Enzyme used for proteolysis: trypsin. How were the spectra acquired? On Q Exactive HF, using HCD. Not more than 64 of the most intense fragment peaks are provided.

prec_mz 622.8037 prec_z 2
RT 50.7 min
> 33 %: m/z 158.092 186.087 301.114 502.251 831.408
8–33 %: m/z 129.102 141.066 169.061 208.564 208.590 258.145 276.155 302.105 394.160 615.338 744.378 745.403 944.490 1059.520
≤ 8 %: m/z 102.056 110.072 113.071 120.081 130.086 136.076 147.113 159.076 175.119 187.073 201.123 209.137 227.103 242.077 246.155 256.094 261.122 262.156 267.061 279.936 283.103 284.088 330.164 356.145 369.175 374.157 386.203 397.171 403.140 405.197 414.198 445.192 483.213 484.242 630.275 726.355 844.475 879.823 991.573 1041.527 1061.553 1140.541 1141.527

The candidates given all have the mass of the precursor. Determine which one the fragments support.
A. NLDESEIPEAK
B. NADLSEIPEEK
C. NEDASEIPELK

The peptide is NADLSEIPEEK (B). Ion matches (b and y): 1 for A, 13 for B and 1 for C.

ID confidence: secure, 99%
Peak assignments: E immonium (102.056); y1-H2O+ (129.102); y1-NH3+ (130.086); y1+ (147.113); a2+ (158.092); AD-CO internal (159.076); b2-NH3+ (169.061); b2+ (186.087); AD internal (187.073); LS internal (201.123); PE internal (227.103); y2-H2O+ (258.145); y2+ (276.155); b3-H2O+ (283.103); b3-NH3+ (284.088); b3+ (301.114); LSE internal (330.164); PEE internal (356.145); a4+ (386.203); b4-NH3+ (397.171); y3+ (405.197); b4+ (414.198); DLSE internal (445.192); y4-H2O+ (484.242); y4+ (502.251); y5+ (615.338); b6+ (630.275); y6+ (744.378); y7+ (831.408); y8+ (944.490); y9+ (1059.520)